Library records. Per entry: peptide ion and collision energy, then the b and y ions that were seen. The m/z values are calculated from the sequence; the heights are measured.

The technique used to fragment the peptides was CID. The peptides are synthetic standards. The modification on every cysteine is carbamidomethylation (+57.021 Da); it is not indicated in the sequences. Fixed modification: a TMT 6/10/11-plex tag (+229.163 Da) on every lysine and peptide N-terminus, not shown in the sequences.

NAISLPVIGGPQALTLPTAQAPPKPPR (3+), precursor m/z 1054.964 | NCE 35
344.213 4 b1
369.224 7 y3
412.271 1 y5++
415.250 8 b2
460.798 17 y6++
496.316 5 y7++
528.334 17 b3
560.345 1 y8++
595.864 3 y9++
615.366 17 b4
694.914 22 y11++
726.482 1 y4
728.450 49 b5
751.456 6 y12++
801.980 7 y13++
823.535 7 y5
825.503 2 b6
858.522 4 y14++
894.041 3 y15++
920.588 57 y6
924.572 29 b7
991.625 18 y7
1006.596 10 y17++
1035.107 4 y18++
1037.656 39 b8
1063.618 3 y19++
1094.677 16 b9
1119.684 14 y8
1120.160 8 y20++
1151.699 24 b10
1190.721 5 y9
1218.220 57 y22++
1274.762 6 y23++
1291.768 4 y10
1318.278 16 y24++
1374.821 7 y25++
1376.810 3 b12
1388.821 100 y11
1397.833 19 b24++
1410.339 3 y26++
1446.360 1 b25++
1447.847 3 b13
1494.886 2 b26++
1501.905 11 y12
1560.931 4 b14
1602.953 13 y13
1661.979 4 b15
1716.037 6 y14
1775.063 11 b16
1787.074 3 y15

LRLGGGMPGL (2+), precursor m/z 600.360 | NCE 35
286.176 56 y3
343.254 14 b1
363.745 2 b5++
392.256 11 b6++
417.217 3 y4
457.776 44 b7++
499.355 7 b2
506.302 35 b8++
534.813 45 b9++
612.439 1 b3
669.461 3 b4
701.365 1 y8
726.482 2 b5
783.504 10 b6
857.466 22 y9
914.544 100 b7
1068.619 3 b9

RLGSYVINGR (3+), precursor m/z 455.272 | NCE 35
175.119 22 y1
193.639 13 b1++
230.137 11 y4++
232.140 14 y2
250.181 3 b2++
278.692 8 b3++
279.672 5 y5++
322.208 24 b4++
346.183 68 y3
361.203 2 y6++
386.271 13 b1
403.740 65 b5++
404.719 19 y7++
433.230 8 y8++
459.267 52 y4
499.355 2 b2
509.816 68 b7++
556.377 3 b3
558.336 89 y5
566.837 100 b8++
595.348 95 b9++
643.409 3 b4
721.399 21 y6
806.472 17 b5
808.431 5 y7
865.453 5 y8
905.541 16 b6
978.537 5 y9
1018.625 3 b7

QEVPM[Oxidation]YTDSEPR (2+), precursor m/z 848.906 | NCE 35
272.172 44 y2
358.229 11 b1
487.271 67 b2
488.246 100 y4
586.340 89 b3
830.428 89 b5
1111.472 67 y9
1209.566 78 b8
1210.541 33 y10
1339.583 11 y11
1425.641 44 b10

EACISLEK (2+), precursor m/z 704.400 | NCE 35
359.213 55 b1
376.276 82 y1
430.250 33 b2
505.318 47 y2
590.281 100 b3
618.402 33 y3
790.397 36 b5
818.518 47 y5
903.481 29 b6
978.549 59 y6
1032.523 96 b7
1049.586 95 y7

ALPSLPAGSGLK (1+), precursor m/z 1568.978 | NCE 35
546.381 4 y3
598.376 6 b4
633.413 4 y4
690.435 10 y5
711.460 17 b5
761.472 2 y6
858.525 76 y7
879.550 5 b7
936.572 3 b8
971.609 9 y8
1023.604 5 b9
1058.641 4 y9
1080.625 7 b10
1155.693 100 y10
1193.709 17 b11
1268.778 31 y11